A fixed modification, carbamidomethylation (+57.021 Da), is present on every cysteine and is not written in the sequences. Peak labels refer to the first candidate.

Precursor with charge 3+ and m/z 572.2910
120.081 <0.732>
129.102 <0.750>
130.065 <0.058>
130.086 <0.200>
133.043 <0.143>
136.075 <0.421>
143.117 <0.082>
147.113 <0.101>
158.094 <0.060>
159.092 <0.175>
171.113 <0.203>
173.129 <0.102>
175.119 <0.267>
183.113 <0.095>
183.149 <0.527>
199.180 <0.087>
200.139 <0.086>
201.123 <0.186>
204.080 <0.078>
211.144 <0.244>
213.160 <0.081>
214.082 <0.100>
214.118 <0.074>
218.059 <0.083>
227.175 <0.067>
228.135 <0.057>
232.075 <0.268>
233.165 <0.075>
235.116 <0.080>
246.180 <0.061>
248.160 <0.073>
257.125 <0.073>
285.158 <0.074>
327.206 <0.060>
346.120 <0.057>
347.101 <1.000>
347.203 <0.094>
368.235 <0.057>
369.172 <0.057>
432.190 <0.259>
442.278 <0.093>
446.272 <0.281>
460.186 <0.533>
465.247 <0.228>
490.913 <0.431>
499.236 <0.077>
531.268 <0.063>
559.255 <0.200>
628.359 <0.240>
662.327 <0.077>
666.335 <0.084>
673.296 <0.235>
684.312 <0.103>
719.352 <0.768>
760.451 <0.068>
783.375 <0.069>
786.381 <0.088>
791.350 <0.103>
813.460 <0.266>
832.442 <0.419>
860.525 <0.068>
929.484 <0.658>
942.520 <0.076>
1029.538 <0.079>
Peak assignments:
147.113 y1 +K
246.180 y2 +V
662.327 y5 +CQQ
719.352 y6 +G
832.442 y7 +L
929.484 y8 +P
465.247 y8²⁺
232.075 b2 +CA
347.101 b3 +D
460.186 b4 +I
559.255 b5 +V
673.296 b6 +N
786.381 b7 +L
129.102 y1-H2O
130.086 y1-NH3
133.043 a1
204.080 a2
432.190 a4
346.120 int. GCQ
684.312 int. PLGCQQ
Plausible peptides:
#1 CADIVNLPLGCQQVK | almost certain
Chemical formula: C72H123N21O23S2; Calculated monoisotopic mass: 1713.8542 Da; Precursor error: -1.8 ppm; Explained intensity: 49%; Bonds covered: 11 of 14; Protein match: Uncharacterized protein (DPMN_176532, A0A9D4E9N2); Species: Dreissena polymorpha; Observed mass: 1713.851 Da

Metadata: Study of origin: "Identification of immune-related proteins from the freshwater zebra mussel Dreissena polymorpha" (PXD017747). organism=Dreissena polymorpha. Enzyme: trypsin. The data come from Q Exactive HF.